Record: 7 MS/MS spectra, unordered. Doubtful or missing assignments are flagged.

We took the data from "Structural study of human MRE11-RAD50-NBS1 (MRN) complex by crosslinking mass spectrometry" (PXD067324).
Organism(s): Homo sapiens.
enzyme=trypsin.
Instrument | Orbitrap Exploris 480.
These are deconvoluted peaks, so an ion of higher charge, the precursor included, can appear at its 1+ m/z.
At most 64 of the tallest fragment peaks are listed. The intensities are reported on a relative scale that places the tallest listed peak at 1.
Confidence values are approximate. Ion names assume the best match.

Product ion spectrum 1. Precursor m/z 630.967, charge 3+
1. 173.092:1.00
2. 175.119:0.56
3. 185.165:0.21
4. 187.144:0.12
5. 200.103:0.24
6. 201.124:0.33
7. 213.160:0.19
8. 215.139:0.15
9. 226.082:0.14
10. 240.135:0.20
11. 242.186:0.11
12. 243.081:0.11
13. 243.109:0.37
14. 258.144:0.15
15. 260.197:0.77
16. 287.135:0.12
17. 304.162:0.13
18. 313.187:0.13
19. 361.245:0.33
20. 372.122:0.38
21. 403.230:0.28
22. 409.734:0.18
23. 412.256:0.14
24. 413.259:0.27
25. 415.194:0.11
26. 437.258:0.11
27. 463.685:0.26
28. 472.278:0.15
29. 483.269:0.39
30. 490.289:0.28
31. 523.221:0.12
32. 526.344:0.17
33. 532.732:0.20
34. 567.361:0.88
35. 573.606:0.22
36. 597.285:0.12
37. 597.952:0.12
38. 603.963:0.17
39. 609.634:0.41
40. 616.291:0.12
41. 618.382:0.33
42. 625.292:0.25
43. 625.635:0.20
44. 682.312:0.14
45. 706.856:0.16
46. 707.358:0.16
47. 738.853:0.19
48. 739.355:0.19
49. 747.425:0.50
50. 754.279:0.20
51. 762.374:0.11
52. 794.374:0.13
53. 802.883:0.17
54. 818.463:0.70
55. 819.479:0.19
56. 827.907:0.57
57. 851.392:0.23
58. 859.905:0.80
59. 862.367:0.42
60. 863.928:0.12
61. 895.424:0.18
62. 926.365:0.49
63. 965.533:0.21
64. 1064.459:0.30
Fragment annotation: 260.197 -> y2 | 361.245 -> y3 | 490.289 -> y4 | 618.382 -> y5 | 747.425 -> y6 | 818.463 -> y7 | 409.734 -> y7++ | 965.533 -> y8 | 483.269 -> y8++ | 682.312 -> y11++ | 738.853 -> y12++ | 802.883 -> y13++ | 859.905 -> y14++ | 573.606 -> y14+++ | 895.424 -> y15++ | 597.285 -> y15+++ | 173.092 -> b2 | 287.135 -> b3 | 415.194 -> b4 | 926.365 -> b8 | 242.186 -> y2-H2O | 472.278 -> y4-H2O | 706.856 -> y12-CH4SO++ | 794.374 -> y13-NH3++ | 827.907 -> y14-CH4SO++ | 851.392 -> y14-NH3++ | 862.367 -> b8-CH4SO | 609.634 -> precursor-CH4SO+++ | 625.292 -> precursor-NH3+++ | 187.144 -> internal-TL-CO | 215.139 -> internal-TL | 240.135 -> internal-EK-H2O | 243.109 -> internal-NQ | 258.144 -> internal-EK | 707.358 -> y12-CH4SO++ 13C | 739.355 -> y12++ 13C
Top hit: TANQLM[Oxidation]NDFAEKETLK with a sodium ion in place of a proton (+21.982 Da) (unlocalised)
Assignment confidence: 0.90
Protein match: DNA repair protein RAD50 (RAD50, Q92878)

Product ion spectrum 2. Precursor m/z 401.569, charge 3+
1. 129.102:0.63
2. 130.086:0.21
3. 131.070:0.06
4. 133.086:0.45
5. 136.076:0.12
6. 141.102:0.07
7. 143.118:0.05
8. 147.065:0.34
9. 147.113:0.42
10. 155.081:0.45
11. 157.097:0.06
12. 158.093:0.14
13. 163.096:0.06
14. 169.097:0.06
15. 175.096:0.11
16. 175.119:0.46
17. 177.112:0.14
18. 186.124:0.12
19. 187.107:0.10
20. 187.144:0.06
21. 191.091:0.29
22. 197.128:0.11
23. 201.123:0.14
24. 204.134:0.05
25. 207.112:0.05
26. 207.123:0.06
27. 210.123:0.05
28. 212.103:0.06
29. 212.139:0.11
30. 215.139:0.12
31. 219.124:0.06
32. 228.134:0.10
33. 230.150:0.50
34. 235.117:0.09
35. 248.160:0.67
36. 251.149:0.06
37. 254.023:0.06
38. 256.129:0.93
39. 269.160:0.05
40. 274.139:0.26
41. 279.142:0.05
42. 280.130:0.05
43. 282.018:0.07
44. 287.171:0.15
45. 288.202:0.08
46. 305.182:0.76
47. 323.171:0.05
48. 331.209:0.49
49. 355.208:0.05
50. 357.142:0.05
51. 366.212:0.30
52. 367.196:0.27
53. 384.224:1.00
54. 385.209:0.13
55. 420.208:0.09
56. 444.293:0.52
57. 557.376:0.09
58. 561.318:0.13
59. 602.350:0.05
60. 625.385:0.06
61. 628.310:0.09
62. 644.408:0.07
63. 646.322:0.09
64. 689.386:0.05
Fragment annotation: 175.119 -> y1 | 331.209 -> y3 | 444.293 -> y4 | 557.376 -> y5 | 644.408 -> y6 | 646.322 -> b5 | 158.093 -> y1-NH3 | 628.310 -> b5-H2O | 215.139 -> a2
Top hit: IEK[Carbamidomethyl]MSILGVR
Assignment confidence: 0.45
Runners-up: IEKM[Carbamidomethyl]SILGVR (confidence 0.20); IE[Carbamidomethyl]KMSILGVR (confidence 0.05)

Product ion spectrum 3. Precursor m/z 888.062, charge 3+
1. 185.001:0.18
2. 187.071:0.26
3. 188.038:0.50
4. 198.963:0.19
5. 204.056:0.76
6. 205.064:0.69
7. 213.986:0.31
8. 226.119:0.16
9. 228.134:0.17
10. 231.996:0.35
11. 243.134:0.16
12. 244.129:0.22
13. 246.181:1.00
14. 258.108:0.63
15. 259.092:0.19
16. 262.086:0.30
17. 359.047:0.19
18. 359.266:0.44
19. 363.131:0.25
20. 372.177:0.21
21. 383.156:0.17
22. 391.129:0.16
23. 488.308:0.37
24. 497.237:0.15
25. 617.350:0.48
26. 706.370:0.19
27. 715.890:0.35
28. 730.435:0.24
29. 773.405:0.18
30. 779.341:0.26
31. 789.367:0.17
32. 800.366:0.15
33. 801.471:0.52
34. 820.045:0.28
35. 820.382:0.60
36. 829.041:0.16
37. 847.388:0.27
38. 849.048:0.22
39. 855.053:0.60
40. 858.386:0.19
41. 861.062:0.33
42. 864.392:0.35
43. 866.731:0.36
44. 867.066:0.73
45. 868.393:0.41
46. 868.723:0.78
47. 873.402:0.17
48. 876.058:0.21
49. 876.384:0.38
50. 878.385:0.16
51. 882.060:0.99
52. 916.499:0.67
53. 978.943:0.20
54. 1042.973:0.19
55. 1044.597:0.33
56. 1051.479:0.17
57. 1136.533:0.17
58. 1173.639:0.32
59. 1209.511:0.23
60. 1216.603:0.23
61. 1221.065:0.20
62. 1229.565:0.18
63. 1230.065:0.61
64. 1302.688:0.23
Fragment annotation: 246.181 -> y2 | 359.266 -> y3 | 488.308 -> y4 | 617.350 -> y5 | 730.435 -> y6 | 801.471 -> y7 | 916.499 -> y8 | 1044.597 -> y9 | 1173.639 -> y10 | 1302.688 -> y11 | 715.890 -> y12++ | 773.405 -> y13++ | 1051.479 -> y17++ | 1136.533 -> y19++ | 1229.565 -> y21++ | 820.045 -> y21+++ | 205.064 -> b2 | 262.086 -> b3 | 391.129 -> b4 | 978.943 -> y16-NH3++ | 1042.973 -> y17-NH3++ | 497.237 -> b6-CH4SO | 363.131 -> a4 | 866.731 -> precursor-CH4SO+++ | 882.060 -> precursor-H2O+++ | 258.108 -> internal-GEA | 372.177 -> internal-IEE | 820.382 -> y21+++ 13C | 867.066 -> precursor-CH4SO+++ 13C
Top hit: GM[Oxidation]GEAVQEFVDKEEKDAIEELVK and an iron(III) ion in place of three protons (+52.911 Da), position not fixed by the fragments
Assignment confidence: 0.90
Protein match: Double-strand break repair protein MRE11 (MRE11, P49959)

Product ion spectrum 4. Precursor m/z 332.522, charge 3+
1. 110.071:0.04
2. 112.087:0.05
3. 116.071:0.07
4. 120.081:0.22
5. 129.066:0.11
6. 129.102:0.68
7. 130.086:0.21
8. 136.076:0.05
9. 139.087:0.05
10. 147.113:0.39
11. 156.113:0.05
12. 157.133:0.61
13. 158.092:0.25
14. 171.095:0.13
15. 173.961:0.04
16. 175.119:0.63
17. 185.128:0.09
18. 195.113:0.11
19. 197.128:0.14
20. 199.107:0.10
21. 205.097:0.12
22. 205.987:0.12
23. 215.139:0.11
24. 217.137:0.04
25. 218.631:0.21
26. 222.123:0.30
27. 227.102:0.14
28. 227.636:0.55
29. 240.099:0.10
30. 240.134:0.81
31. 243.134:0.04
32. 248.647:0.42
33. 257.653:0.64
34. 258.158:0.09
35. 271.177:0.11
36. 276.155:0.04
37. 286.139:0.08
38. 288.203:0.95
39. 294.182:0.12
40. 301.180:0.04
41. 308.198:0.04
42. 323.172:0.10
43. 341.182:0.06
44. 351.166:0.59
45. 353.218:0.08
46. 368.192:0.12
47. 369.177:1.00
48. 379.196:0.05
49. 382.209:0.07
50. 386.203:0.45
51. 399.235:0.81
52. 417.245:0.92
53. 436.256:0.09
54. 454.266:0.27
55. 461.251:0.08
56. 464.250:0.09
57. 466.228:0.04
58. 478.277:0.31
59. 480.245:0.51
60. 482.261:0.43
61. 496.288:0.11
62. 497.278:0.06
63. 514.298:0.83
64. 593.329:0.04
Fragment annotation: 175.119 -> y1 | 288.203 -> y2 | 417.245 -> y3 | 514.298 -> y4 | 257.653 -> y4++ | 240.134 -> b2 | 369.177 -> b3 | 482.261 -> b4 | 158.092 -> y1-NH3 | 271.177 -> y2-NH3 | 399.235 -> y3-H2O | 496.288 -> y4-H2O | 248.647 -> y4-H2O++ | 222.123 -> b2-H2O | 351.166 -> b3-H2O | 464.250 -> b4-H2O | 341.182 -> a3 | 454.266 -> a4 | 199.107 -> internal-PE-CO | 215.139 -> internal-EI-CO | 227.102 -> internal-PE | 243.134 -> internal-EI | 112.087 -> imm R-NH3
Top hit: E[Dehydrated]KEIPELR
Assignment confidence: 0.75
Runners-up: EKE[Dehydrated]IPELR (confidence 0.10)
Protein match: DNA repair protein RAD50 (RAD50, Q92878)

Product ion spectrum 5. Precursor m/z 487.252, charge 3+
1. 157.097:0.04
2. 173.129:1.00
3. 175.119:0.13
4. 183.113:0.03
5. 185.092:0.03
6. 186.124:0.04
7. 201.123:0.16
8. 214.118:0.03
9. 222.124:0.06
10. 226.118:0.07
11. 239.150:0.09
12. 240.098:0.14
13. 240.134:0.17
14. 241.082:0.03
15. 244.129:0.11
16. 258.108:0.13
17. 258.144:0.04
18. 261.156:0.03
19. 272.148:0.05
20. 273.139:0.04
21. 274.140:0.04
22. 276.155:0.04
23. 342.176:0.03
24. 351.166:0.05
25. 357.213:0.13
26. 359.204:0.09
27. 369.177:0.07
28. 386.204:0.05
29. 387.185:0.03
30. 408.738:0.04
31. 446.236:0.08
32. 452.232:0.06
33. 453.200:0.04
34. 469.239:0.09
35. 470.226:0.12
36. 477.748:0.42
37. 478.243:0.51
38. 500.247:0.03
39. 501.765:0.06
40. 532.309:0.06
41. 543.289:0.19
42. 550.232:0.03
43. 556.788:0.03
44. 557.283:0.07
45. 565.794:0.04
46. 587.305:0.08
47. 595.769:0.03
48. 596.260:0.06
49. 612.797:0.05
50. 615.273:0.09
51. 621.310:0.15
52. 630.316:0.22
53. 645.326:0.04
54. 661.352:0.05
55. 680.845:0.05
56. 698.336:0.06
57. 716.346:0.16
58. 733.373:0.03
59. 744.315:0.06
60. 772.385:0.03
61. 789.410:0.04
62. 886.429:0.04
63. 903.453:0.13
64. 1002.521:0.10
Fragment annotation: 276.155 -> y2 | 532.309 -> y4 | 661.352 -> y5 | 789.410 -> y6 | 903.453 -> y7 | 452.232 -> y7++ | 1002.521 -> y8 | 501.765 -> y8++ | 565.794 -> y9++ | 630.316 -> y10++ | 201.123 -> b2 | 258.144 -> y2-H2O | 386.204 -> y3-H2O | 387.185 -> y3-NH3 | 772.385 -> y6-NH3 | 886.429 -> y7-NH3 | 556.788 -> y9-H2O++ | 621.310 -> y10-H2O++ | 183.113 -> b2-H2O | 173.129 -> a2 | 342.176 -> internal-QVN | 500.247 -> internal-NQEK
Top hit: TVQ[Deamidated]QVNQEKQEK
Assignment confidence: 0.95
Backbone bonds with an ion: 8 of 11
Protein match: DNA repair protein RAD50 (RAD50, Q92878)

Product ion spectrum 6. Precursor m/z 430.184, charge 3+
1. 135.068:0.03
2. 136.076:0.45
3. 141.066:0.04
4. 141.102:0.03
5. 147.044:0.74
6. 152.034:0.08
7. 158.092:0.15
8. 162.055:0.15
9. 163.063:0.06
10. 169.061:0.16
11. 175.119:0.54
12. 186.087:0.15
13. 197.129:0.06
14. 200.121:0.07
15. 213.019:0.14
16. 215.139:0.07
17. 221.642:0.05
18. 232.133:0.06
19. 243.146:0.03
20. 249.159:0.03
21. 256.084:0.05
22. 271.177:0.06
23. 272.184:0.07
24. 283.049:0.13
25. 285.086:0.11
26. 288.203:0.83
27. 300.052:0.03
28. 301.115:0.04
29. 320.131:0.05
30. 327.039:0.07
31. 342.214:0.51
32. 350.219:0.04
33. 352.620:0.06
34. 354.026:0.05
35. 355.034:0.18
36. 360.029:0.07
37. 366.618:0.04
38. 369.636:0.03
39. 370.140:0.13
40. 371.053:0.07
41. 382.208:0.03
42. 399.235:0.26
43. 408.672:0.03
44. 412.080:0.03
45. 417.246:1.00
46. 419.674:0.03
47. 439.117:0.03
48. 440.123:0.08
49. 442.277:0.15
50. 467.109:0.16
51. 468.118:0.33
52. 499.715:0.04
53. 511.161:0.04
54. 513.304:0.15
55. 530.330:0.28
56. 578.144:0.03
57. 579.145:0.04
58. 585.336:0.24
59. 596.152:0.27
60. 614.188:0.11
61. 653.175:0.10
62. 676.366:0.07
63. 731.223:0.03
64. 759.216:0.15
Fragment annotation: 175.119 -> y1 | 288.203 -> y2 | 417.246 -> y3 | 530.330 -> y4 | 186.087 -> b2 | 354.026 -> b3 | 467.109 -> b4 | 596.152 -> b5 | 759.216 -> b6 | 271.177 -> y2-NH3 | 399.235 -> y3-H2O | 200.121 -> y3-H2O++ | 513.304 -> y4-NH3 | 676.366 -> y5-NH3 | 169.061 -> b2-NH3 | 578.144 -> b5-H2O | 158.092 -> a2 | 439.117 -> a4 | 731.223 -> a6 | 136.076 -> imm Y
Top hit: GQDIEYIEIR with an iron(III) ion in place of three protons (+52.911 Da) (unlocalised)
Assignment confidence: 0.90
Protein match: DNA repair protein RAD50 (RAD50, Q92878)

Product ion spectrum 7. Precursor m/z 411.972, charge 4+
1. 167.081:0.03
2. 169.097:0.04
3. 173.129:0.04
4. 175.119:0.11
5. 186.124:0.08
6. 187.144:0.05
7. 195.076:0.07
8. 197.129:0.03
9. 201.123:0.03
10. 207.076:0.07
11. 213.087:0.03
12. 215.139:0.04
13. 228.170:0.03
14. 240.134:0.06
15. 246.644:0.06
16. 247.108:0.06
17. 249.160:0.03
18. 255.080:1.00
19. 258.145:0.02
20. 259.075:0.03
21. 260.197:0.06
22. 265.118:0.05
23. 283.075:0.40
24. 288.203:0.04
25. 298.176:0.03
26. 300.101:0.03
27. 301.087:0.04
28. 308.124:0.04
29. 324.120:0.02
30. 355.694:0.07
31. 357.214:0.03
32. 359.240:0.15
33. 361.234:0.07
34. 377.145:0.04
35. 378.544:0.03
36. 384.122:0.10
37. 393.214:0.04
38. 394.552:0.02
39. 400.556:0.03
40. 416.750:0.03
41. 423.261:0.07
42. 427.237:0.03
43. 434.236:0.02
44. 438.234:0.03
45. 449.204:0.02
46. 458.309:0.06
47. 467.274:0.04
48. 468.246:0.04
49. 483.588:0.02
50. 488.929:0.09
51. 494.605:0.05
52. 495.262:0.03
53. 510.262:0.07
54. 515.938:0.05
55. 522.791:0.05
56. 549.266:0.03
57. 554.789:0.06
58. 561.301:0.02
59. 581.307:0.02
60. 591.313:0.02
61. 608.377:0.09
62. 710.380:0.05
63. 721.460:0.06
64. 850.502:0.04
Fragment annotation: 260.197 -> y2 | 423.261 -> y3 | 608.377 -> y4 | 721.460 -> y5 | 361.234 -> y5++ | 850.502 -> y6 | 515.938 -> y11+++ | 228.170 -> b2 | 357.214 -> b3 | 416.750 -> y6-H2O++ | 554.789 -> y8-NH3++
Top hit: VKEYQM[Oxidation]ELK[Carbamidomethyl]YLK
Assignment confidence: 0.40